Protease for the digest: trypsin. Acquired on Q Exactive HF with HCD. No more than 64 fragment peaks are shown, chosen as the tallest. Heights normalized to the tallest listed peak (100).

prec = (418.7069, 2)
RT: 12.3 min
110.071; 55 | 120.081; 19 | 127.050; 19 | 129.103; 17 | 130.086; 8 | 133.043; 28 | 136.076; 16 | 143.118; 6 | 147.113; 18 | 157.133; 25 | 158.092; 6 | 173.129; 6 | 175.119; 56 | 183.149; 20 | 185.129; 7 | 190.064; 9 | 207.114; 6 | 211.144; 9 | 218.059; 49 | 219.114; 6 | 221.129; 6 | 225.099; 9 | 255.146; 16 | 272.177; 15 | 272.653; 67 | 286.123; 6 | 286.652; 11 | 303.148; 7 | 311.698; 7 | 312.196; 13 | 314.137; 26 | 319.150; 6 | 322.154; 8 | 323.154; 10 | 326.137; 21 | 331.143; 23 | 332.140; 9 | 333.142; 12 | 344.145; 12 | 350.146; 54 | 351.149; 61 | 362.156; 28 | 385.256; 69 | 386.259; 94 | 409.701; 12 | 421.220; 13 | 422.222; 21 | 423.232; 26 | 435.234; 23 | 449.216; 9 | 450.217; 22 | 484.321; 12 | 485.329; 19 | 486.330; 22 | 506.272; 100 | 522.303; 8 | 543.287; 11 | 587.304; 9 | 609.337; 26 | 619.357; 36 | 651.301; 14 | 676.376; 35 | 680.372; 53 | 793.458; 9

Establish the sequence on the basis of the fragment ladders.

With a charge of 2+, the precursor at m/z 418.7069 amounts to 835.399 Da as a neutral molecule.

Take water plus a proton (19.018) as the start and read the y series from the C-terminus:
y1 175.119: +156.101 = R
y3 435.234: +260.115 = tentatively L/I + M(+15.99), or P + Y, order unknown
y4 506.272: +71.038 = A
y5 619.357: +113.085 = L/I
y6 676.376: +57.019 = G
Subtracting the last y ion from MH+: 160.03 = C(+57.02)

b series (read from the N-terminus; start 1.007, a proton):
b2 218.059: +217.052 = tentatively C(+57.02) + G, order unknown
b3 331.143: +113.084 = L/I

Putting the steps together: C(+57.02)GLA[260.115 Da]R. This is not a full sequence. I and L are not distinguished.

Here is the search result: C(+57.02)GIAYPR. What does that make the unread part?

- YP: calculated 260.116, observed 260.115
Calculated mass 835.401 Da; observed 835.399 Da.

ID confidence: very high, 99%
What each peak is: 506.272 y4, 175.119 y1, 218.059 b2, 619.357 y5, 676.376 y6, 133.043 a1, 331.143 b3, 435.234 y3, 136.076 Imm-Y, 255.146 y2-NH3, 409.701 p-H2O^2, 190.064 a2, 303.148 a3, 158.092 y1-NH3
Further peaks fit a co-eluting peptide: HSHPLASVTFR [z=3] - 225.099 b2, 362.156 b3, 423.232 y3, 522.303 y4, 609.337 y5, 680.372 y6, 793.458 y7